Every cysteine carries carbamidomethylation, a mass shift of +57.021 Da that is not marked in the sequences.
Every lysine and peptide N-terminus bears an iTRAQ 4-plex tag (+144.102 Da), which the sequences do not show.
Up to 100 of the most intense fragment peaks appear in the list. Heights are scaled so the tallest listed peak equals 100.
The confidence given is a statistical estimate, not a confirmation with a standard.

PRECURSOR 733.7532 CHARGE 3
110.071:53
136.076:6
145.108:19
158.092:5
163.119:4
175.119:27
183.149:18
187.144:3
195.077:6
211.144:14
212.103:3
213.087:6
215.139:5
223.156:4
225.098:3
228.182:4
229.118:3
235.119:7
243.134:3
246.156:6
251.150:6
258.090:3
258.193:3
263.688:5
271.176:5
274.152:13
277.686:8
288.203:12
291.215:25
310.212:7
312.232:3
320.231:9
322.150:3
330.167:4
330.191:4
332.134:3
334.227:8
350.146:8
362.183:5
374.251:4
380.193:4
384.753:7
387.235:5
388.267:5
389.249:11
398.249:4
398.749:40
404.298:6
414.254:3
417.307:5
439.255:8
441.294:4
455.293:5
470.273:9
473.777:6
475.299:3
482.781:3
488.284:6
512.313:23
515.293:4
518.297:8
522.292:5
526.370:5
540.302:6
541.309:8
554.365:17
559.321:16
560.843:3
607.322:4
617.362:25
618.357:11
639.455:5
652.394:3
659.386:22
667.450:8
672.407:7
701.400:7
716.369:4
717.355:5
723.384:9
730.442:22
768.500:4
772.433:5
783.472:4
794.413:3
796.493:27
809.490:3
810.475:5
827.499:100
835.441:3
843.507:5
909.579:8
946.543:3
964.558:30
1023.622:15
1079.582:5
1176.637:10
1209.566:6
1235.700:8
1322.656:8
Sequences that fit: {"KHLEINPDHPIVETLR": 0.99}
Error: -1.7 ppm; Bonds covered: 15 of 15; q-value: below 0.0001; Protein match: Heat shock protein HSP 90-beta (Hsp90ab1, P11499); Location: 624-639; Residues the ladder does not order: none
Labelled peaks: 110.07 immonium H, 145.11 tag ion, 158.09 y1-17, 175.12 y1, 183.15 PI-28 internal, 187.14 TL-28 internal, 211.14 PI internal, 212.10 NP internal, 213.09 PD internal, 215.14 TL internal, 223.16 HL-28 internal, 229.12 VE internal, 235.12 HP internal, 243.13 LE internal, 251.15 HL internal, 271.18 y2-17, 277.69 b2^2, 288.20 y2, 310.21 PIV internal, 330.17 VET internal, 334.23 b3^2, 350.15 PDH internal, 362.18 HLE-18 internal, 380.19 HLE internal, 389.25 y3, 398.75 b4^2, 414.25 y7^2, 417.31 b1, 439.26 PIVE internal, 455.29 b5^2, 473.78 y8-18^2, 482.78 y8^2, 512.31 b6^2, 518.30 y4, 526.37 a2, 540.30 y9^2, 554.37 b2, 560.84 b7^2, 617.36 y5, 618.36 b8^2, 639.46 a3, 667.45 b3, 730.44 y6, 768.50 a4, 796.49 b4, 809.49 y7-18, 810.48 y7-17, 827.50 y7, 909.58 b5, 946.54 y8-18, 964.56 y8, 1023.62 b6, 1079.58 y9, 1176.64 y10, 1235.70 b8

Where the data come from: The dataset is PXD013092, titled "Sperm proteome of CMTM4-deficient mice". The specimen is from Mus musculus. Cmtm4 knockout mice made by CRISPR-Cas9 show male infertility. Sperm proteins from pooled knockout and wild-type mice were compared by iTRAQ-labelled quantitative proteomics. Conditions of this sample: material: sperm; itraq mix: Cmtm4 knockout and wild type. Digest: trypsin. Analysis was carried out on Q Exactive.